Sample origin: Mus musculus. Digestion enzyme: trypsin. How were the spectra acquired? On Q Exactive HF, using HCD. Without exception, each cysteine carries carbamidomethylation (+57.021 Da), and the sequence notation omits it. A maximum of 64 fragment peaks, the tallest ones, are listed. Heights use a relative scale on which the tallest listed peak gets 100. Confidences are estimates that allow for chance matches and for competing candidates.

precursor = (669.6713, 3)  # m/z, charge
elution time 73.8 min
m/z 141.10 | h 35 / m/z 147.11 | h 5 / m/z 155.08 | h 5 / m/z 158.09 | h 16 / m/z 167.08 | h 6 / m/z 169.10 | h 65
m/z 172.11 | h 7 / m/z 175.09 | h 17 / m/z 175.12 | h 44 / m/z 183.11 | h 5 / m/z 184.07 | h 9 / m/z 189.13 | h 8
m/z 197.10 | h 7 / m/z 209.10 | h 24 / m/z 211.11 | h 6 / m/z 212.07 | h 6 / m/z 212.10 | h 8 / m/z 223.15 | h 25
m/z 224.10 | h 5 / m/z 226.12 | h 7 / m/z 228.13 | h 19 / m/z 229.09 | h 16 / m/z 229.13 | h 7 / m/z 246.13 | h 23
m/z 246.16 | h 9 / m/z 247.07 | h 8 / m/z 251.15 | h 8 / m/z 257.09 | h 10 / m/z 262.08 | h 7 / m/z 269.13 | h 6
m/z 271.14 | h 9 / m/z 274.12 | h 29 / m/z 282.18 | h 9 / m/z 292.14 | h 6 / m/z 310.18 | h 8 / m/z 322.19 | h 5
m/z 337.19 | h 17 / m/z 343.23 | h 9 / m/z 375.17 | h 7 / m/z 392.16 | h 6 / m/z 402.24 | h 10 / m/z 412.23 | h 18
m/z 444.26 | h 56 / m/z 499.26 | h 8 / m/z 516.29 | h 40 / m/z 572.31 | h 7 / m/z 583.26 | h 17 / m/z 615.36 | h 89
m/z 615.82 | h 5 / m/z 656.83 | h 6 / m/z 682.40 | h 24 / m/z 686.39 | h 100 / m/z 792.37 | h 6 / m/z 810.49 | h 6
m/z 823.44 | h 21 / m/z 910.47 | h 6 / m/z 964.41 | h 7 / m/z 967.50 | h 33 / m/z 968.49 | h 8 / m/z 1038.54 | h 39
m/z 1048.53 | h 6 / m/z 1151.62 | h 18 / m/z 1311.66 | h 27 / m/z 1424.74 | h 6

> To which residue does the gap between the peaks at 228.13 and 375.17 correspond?
Observed 147.04, residue mass 147.04, matched to methionine (M) with oxidation.

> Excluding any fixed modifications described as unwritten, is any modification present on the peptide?
Yes, the peptide carries oxidation on M3.

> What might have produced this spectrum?
INM(ox)AHLCIAGSHAVNGVAR
Estimated confidence: very high, 99%
Other contenders: none found

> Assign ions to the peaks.
175.12 [y1], 246.16 [y2], 402.24 [y4], 516.29 [y5], 615.36 [y6], 686.39 [y7], 412.23 [y8++], 967.50 [y10], 1038.54 [y11], 1151.62 [y12], 1311.66 [y13], 1424.74 [y14], 228.13 [b2], 375.17 [b3], 583.26 [b5], 292.14 [b5++], 158.09 [y1-NH3], 229.13 [y2-NH3], 499.26 [y5-NH3], 211.11 [b2-NH3], 209.10 [internal-AH], 223.15 [internal-HL-CO], 246.13 [internal-LC-CO], 251.15 [internal-HL], 262.08 [internal-NM(ox)], 271.14 [internal-VNG], 274.12 [internal-LC], 322.19 [internal-AHL]